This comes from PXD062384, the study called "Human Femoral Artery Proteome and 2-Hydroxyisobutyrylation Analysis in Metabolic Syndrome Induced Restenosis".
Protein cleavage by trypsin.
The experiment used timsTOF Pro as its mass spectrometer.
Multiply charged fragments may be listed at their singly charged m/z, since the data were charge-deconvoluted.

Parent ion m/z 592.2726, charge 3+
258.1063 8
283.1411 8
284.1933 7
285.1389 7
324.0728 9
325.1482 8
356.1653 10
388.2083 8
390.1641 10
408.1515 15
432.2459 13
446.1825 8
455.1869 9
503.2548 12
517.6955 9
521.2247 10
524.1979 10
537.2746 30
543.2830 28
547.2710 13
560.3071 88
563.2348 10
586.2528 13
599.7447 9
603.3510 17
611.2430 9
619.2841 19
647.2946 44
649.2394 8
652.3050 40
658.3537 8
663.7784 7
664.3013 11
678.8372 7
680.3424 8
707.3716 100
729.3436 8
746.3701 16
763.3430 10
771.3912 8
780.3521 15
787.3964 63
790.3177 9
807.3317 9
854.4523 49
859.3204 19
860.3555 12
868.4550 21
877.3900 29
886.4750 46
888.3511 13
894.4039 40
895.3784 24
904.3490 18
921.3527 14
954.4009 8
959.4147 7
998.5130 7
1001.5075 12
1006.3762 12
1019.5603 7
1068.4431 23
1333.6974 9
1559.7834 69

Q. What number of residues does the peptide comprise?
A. Its length is 14 residues.

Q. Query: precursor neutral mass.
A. Applying (m/z − 1.00728) × 3 yields 1773.796 Da.

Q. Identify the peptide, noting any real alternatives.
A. YFHAQC(cam)NFFQDGLK, high, 99%

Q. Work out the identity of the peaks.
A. 432.2459 = y4 | 560.3071 = y5 | 707.3716 = y6 | 854.4523 = y7 | 664.3013 = y11^2 | 647.2946 = b5 | 807.3317 = b6 | 921.3527 = b7 | 1068.4431 = b8 | 543.2830 = y5-NH3 | 904.3490 = b7-NH3 | 599.7447 = b9-NH3^2 | 663.7784 = b10-NH3^2 | 283.1411 = a2

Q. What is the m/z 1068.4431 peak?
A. m/z 1068.4431 is identified as b8, representing the first 8 residues (YFHAQCNF), charge 1+.

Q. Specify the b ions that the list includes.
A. b5, b6, b7 and b8.